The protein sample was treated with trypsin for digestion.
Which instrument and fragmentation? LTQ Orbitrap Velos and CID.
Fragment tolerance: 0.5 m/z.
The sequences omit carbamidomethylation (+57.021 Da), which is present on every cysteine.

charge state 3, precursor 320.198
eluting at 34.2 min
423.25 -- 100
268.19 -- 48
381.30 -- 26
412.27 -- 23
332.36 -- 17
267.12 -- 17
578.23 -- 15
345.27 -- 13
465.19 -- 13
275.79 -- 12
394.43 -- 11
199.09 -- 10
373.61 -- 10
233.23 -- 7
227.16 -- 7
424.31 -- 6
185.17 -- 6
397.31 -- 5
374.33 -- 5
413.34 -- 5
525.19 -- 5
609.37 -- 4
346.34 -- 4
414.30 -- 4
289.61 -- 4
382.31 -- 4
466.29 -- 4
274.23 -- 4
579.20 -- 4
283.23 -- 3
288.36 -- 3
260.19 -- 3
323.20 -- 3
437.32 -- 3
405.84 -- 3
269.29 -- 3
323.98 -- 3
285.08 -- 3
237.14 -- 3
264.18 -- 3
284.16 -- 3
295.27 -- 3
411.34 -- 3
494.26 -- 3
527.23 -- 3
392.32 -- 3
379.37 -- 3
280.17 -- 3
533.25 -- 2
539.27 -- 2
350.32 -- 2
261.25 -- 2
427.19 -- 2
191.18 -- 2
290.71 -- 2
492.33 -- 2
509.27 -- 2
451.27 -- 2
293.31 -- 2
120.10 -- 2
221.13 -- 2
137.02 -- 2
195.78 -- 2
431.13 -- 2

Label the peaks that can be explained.
m/z 268.19: y2+ +SR(+6.02)
m/z 381.30: y3+ +I
m/z 494.26: y4+ +L
m/z 609.37: y5+ +D
m/z 373.61: y6++ +H
m/z 423.25: y7++ +V
m/z 350.32: b3+ +IVH
m/z 465.19: b4+ +D
m/z 578.23: b5+ +L
m/z 185.17: a2+
m/z 382.31: y3+ isotope
m/z 466.29: b4+ isotope
m/z 579.20: b5+ isotope

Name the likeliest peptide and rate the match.
IVHDLISR(+6.02) 0.99

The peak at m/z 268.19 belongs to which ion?
That's y2+ at m/z 268.19, in other words the last 2 residues (SR), charge 1+.

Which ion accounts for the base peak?
Peak at m/z 423.25, assigned y7++: the last 7 residues (VHDLISR), charge 2+.

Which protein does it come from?
MMS19 nucleotide excision repair protein homolog (MMS19, Q96T76), residues 196 to 203.

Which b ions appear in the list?
b3, b4 and b5.